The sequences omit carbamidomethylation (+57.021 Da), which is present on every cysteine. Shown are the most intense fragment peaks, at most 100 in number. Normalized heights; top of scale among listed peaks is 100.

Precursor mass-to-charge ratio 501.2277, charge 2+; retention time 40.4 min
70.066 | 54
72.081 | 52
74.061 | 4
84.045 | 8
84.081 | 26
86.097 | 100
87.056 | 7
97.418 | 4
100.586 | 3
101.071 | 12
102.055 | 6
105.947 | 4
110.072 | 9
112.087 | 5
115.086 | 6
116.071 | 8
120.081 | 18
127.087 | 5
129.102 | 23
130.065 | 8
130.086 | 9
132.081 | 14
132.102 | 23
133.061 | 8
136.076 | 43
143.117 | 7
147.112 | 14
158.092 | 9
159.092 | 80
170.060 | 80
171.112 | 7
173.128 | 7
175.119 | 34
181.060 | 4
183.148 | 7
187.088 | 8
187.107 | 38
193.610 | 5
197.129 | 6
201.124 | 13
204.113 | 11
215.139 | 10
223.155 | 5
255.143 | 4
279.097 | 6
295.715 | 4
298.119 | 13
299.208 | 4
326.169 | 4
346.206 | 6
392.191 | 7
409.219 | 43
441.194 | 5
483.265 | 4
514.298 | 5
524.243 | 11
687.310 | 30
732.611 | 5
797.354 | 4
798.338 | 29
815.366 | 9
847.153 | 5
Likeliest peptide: WQYDYAR
Confidence: very high
Calculated monoisotopic mass: 1000.4403 Da | Matched intensity: 34%
Labelled peaks: y1 (175.119) | y3 (409.219) | y4 (524.243) | y5 (687.310) | y6 (815.366) | y1-NH3 (158.092) | y3-NH3 (392.191) | y6-H2O (797.354) | y6-NH3 (798.338) | b2-NH3 (298.119) | immonium Q-NH3 (84.045) | immonium Q (101.071) | immonium R-NH3 (112.087) | immonium Y (136.076) | immonium W (159.092)

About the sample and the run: Peptides were generated by digestion with trypsin. The measurements used Q Exactive as the mass spectrometer and HCD for fragmentation.